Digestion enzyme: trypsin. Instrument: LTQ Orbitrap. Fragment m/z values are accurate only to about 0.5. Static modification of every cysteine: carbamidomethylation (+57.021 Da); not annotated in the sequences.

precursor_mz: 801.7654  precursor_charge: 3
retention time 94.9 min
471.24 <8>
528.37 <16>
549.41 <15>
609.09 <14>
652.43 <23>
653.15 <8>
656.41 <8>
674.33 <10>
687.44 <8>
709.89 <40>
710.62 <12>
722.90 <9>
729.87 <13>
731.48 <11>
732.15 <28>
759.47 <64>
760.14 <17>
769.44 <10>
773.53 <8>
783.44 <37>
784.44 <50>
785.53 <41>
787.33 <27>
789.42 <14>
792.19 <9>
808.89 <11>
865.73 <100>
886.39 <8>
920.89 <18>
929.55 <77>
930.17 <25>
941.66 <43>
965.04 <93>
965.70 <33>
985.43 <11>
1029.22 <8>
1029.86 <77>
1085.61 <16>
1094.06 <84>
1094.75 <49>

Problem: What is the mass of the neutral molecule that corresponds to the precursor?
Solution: Mass (neutral) 2402.274 Da, computed as (m/z − 1.00728) × 3.

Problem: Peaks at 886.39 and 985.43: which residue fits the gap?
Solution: The gap equals 99.04 and corresponds to valine (V), which has a residue mass of 99.07.

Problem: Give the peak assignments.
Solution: y_8 941.66 | y_8(2+) 471.24 | y_10(2+) +LR[Label:13C(6)] 609.09 | y_11(2+) +S 652.43 | y_12(2+) +D 709.89 | y_13(2+) +V 759.47 | y_14(2+) +V 808.89 | y_15(2+) +I 865.73 | y_16(2+) +Q 929.55 | y_17(2+) +A 965.04 | y_18(2+) +E 1029.86 | y_19(2+) +E 1094.06 | y_19(3+) 729.87 | b_6 674.33 | b_7 +I 787.33 | b_8 +V 886.39 | b_9 +V 985.43 | b_13(2+) 732.15 | b_6-H2O 656.41 | b_7-H2O 769.44 | b_13-H2O(2+) 722.90

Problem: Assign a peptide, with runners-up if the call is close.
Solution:
1. TDEEAQIVVDSLR[Label:13C(6)]PYTVQLSK[Label:13C(6)] (0.99)

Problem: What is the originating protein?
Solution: Pumilio homology domain family member 4 (PUF4, P25339), residues 662 to 682.

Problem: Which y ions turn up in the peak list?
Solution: y8, y10, y11, y12, y13, y14, y15, y16, y17, y18 and y19.

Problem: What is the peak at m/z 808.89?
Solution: The peak at m/z 808.89 is the ion y_14(2+), which here means the last 14 residues (VVDSLRPYTVQLSK), charge 2+.

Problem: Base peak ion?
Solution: m/z 865.73 is assigned as y_15(2+), that is, the last 15 residues (IVVDSLRPYTVQLSK), charge 2+.